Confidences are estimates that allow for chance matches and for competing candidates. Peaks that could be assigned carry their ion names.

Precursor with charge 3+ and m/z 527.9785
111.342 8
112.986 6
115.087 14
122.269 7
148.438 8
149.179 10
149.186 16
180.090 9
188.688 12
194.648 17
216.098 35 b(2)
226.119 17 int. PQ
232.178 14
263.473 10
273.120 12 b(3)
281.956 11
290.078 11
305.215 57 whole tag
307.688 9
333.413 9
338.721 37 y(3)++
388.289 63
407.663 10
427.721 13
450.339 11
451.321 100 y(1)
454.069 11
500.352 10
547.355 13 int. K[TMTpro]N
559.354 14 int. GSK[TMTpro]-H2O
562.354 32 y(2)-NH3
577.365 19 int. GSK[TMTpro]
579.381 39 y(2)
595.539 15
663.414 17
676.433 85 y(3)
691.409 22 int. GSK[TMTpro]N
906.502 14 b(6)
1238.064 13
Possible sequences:
- SQGSK[TMTpro]NPQK[TMTpro] (confidence 98%)
Modified residues: a TMTpro tag on K5 and a TMTpro tag on K9
Molecular formula: C55[13C]14H118N16[15N]4O21
Monoisotopic mass: 1580.9131 Da
Precursor mass error: +0.3 ppm
Explained intensity: 60%
From protein: BAR/IMD domain-containing adapter protein 2 (Baiap2, Q8BKX1)
Organism: Mus musculus

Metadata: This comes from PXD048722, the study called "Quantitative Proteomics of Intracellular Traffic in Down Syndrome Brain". Taxon: Mus musculus. Sample details: strain: Ts65Dn x B6C3F1 offspring; material: cerebral cortex synaptic fraction; extract: Triton-insoluble synaptic fraction. The protein sample was treated with trypsin for digestion. Note that the instrument was Orbitrap Fusion.